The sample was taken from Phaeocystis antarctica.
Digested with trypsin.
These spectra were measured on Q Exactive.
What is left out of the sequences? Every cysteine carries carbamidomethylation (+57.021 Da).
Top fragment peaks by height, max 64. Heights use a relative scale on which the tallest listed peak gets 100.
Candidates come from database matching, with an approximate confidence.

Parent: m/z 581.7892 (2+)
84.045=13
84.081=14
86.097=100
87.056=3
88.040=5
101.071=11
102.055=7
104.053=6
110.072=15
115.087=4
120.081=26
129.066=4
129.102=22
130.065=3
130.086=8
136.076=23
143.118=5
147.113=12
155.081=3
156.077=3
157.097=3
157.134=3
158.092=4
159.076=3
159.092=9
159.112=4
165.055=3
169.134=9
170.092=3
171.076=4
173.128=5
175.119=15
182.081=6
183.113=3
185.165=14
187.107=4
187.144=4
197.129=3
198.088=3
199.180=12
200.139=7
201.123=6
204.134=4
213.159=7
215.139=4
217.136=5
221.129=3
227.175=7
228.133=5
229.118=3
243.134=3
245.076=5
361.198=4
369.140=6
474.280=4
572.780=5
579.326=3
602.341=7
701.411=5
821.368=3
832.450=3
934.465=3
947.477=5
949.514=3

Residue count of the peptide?
9 residues in total.

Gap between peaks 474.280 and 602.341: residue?
Subtraction gives 128.061, which matches the residue mass of glutamine (Q) (128.059).

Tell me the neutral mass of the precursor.
It is 1161.564 Da, since (m/z − 1.00728) × 2 gives that value.

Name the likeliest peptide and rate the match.
1. QSDMVQLWR: 0.99

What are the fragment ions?
imm Q-NH3 at 84.045 | imm L/I at 86.097 | imm D at 88.040 | a1 at 101.071 | imm M at 104.053 | y1-NH3 at 158.092 | imm W at 159.092 | y1 at 175.119 | b2-H2O at 198.088 | y2 at 361.198 | y3 at 474.280 | prec-H2O++ at 572.780 | y4 at 602.341 | y5 at 701.411 | y6 at 832.450 | y7 at 947.477

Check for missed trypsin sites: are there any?
None.

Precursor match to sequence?
Error in ppm: +3.2 (calculated m/z 581.7873).

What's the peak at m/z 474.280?
m/z 474.280 is labelled y3, which refers to the last 3 residues (LWR), charge 1+.